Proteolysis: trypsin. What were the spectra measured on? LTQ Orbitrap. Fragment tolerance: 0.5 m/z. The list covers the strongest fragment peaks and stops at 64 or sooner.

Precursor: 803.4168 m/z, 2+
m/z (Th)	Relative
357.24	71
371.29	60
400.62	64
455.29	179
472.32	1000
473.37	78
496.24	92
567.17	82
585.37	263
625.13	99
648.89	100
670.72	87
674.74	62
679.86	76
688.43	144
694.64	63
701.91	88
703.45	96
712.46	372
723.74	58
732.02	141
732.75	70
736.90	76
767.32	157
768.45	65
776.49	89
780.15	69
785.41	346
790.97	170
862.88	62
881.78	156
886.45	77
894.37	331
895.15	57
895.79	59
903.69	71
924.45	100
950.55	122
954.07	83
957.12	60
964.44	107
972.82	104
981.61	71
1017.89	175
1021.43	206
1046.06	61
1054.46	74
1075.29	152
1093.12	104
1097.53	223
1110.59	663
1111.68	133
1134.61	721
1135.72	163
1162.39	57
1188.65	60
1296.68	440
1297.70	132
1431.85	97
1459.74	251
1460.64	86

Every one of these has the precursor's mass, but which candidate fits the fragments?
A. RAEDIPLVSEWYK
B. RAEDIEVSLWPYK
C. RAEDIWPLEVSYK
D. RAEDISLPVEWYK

RAEDIPLVSEWYK, listed as A. The number of matched b and y ions is 15 for A, 9 for B, 12 for C and 13 for D.

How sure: near certain, 99%
Marked peaks: 472.32 -> b4, 1134.61 -> y9, 1110.59 -> b10, 1296.68 -> b11, 712.46 -> y5, 894.37 -> b8, 585.37 -> b5, 1459.74 -> b12, 1021.43 -> y8, 455.29 -> b4-NH3, 1135.72 -> y9 iso1, 1111.68 -> b10 iso1, 1297.70 -> b11 iso1, 964.44 -> b9-NH3, 924.45 -> y7, 648.89 -> b11^2+, 625.13 -> y4, 496.24 -> y3, 1460.64 -> b12 iso1, 567.17 -> b5-H2O, 473.37 -> b4 iso1, 357.24 -> b3, 981.61 -> b9